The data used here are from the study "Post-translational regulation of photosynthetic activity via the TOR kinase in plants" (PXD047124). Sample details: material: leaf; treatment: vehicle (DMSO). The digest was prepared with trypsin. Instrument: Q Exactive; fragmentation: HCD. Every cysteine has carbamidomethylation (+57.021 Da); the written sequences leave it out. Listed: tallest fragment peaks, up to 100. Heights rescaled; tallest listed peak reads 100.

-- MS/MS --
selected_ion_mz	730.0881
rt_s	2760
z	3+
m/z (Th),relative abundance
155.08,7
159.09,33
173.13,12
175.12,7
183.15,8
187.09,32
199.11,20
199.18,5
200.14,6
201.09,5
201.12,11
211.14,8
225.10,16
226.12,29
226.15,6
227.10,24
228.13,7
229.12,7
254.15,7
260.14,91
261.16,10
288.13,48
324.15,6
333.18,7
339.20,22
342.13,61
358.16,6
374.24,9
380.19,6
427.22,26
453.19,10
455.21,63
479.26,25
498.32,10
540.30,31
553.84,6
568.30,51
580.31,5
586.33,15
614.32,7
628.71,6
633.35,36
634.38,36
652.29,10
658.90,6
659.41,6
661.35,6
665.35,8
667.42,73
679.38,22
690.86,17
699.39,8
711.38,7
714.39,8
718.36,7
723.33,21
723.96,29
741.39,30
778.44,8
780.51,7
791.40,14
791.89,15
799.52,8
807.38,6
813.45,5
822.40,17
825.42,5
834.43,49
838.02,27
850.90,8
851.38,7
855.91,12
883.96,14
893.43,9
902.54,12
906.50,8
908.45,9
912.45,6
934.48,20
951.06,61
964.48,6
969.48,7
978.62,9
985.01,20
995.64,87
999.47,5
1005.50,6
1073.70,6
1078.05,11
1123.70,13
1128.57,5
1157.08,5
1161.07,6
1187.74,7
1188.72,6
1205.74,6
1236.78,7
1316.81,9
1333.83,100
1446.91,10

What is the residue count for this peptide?
Number of residues: 19.

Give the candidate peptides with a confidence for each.
1) TWPEDILPLQPVGRLVLNK (confidence 99%)

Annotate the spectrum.
261.16: y_2+, 374.24: y_3+, 799.52: y_7+, 995.64: y_9+, 498.32: y_9++, 1123.70: y_10+, 1236.78: y_11+, 1333.83: y_12+, 667.42: y_12++, 1446.91: y_13+, 723.96: y_13++, 780.51: y_14++, 838.02: y_15++, 902.54: y_16++, 951.06: y_17++, 634.38: y_17+++, 288.13: b_2+, 553.84: y_10-NH3++, 1316.81: y_12-NH3+, 658.90: y_12-NH3++, 260.14: a_2+, 254.15: internal-PVG, 339.20: internal-PLQ, 342.13: internal-PED, 358.16: internal-EDI, 455.21: internal-PEDI, 568.30: internal-PEDIL, 665.35: internal-PEDILP, 159.09: immonium W, 659.41: y_12-NH3++ 13C